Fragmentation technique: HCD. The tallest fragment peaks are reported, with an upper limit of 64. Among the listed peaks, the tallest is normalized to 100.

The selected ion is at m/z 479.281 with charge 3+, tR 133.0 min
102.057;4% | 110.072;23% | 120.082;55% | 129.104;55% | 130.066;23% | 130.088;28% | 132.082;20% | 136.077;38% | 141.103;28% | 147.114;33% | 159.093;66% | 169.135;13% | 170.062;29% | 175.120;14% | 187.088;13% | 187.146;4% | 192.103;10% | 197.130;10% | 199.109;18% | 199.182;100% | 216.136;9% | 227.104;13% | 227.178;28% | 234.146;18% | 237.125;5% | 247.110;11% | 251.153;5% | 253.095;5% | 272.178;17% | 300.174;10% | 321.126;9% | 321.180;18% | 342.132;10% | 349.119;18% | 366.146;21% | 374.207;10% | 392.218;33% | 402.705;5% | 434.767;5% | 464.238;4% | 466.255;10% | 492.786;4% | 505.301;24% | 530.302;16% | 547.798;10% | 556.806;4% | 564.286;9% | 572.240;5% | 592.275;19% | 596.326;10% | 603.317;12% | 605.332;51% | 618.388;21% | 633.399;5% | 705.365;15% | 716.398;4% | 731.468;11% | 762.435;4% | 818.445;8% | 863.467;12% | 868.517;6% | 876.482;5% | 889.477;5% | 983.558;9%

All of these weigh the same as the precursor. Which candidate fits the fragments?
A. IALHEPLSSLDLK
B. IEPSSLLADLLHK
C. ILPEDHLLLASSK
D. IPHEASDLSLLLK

Option C: ILPEDHLLLASSK.

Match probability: 99%
Labelled peaks:
a2: 199.182
y1-18: 129.104
y11^2: 605.332
y4: 392.218
y1: 147.114
y1-17: 130.088
b2: 227.178
y5: 505.301
imm H: 110.072
y6: 618.388
int PEDHL: 592.275
y2: 234.146
int PE-28: 199.109
y3: 321.180
b6: 705.365
int PE: 227.104
y7: 731.468
y4-18: 374.207
y10-18^2: 547.798
y11-18^2: 596.326
int PED: 342.132
y2-18: 216.136
y9: 983.558
b7: 818.445
y8: 868.517
y8^2: 434.767
int HL: 251.153
int DH: 253.095
y10^2: 556.806
imm E: 102.057